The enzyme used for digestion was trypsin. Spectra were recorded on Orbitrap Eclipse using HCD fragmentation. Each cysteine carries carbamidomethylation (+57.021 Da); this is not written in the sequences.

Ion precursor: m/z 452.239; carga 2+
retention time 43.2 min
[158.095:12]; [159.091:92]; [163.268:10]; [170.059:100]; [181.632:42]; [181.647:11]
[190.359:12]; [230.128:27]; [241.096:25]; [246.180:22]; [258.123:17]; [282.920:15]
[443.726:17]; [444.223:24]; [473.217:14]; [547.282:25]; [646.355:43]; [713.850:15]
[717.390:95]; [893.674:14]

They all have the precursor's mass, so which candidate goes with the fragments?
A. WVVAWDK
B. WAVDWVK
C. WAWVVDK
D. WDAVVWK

B fits best. Matched b and y ions: 1 for A, 5 for B, 3 for C and 1 for D.

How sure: confident, 99%
Fragment matches:
246.180: y2
547.282: y4
646.355: y5
717.390: y6
258.123: b2
230.128: a2
443.726: p-NH3²⁺
159.091: imm W